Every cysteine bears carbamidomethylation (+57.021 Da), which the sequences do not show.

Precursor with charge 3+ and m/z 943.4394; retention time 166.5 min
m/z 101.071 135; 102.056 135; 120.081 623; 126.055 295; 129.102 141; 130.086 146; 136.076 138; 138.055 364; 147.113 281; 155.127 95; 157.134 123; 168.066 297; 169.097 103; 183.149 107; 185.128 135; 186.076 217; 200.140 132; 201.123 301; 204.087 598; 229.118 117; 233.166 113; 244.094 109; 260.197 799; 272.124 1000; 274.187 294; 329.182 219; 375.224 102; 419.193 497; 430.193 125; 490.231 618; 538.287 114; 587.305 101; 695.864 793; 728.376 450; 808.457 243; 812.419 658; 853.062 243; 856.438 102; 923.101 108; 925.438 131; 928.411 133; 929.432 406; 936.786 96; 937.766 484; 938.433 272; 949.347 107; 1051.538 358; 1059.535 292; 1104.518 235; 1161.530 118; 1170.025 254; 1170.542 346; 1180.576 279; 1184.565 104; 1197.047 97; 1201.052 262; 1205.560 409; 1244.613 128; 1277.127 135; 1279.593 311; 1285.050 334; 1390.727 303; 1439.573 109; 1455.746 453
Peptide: [+43.0058]-DIFAMDDKSENEPIENEAAKYDLK (99%)
PTMs: carbamylation on the N-terminus
Formula: C121H186N30O46S
Monoisotopic mass: 2827.2858 Da
Error: +3.7 ppm
Matched intensity: 55%
From protein: Succinate--CoA ligase [GDP-forming] subunit beta, mitochondrial (SUCLG2, Q96I99)
Position in protein: 272-295
Protein's organism: Homo sapiens
Measured neutral mass: 2827.296 Da
Order not shown by the fragments: D1-I2, D6-K8, S9-E12, P13-I14, N16-E17, A18-K20
Explained peaks: 147.113 (y1 +K), 260.197 (y2 +L), 375.224 (y3 +D), 538.287 (y4 +Y), 808.457 (y7 +AAK), 1051.538 (y9 +NE), 1180.576 (y10 +E), 1390.727 (y12 +PI), 695.864 (y12^2), 925.438 (y16^2), 1104.518 (y19^2 +DDK), 1170.025 (y20^2 +M), 1205.560 (y21^2 +A), 853.062 (y22^3 +F), 272.124 (b2 +[+43.0058]-DI), 419.193 (b3 +F), 490.231 (b4 +A), 1285.050 (b22^2), 129.102 (y1-H2O), 130.086 (y1-NH3), 1161.530 (y20-NH3^2), 1197.047 (y21-NH3^2), 937.766 (prec-NH3^3), 200.140 (int(AK)), 201.123 (int(DL-CO)), 229.118 (int(DL)), 244.094 (int(EN)), 102.056 (immonium E), 120.081 (immonium F), 136.076 (immonium Y)

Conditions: The analysed material came from Homo sapiens. The sample: material: cells; strain: 143B.TK- and its rho0 derivative (mixed); method: SILAC labelling, Q Exactive; silac mix: rho0 cells versus parental 143B.TK- cells. Proteins were digested with trypsin. For these spectra the fragmentation method was HCD.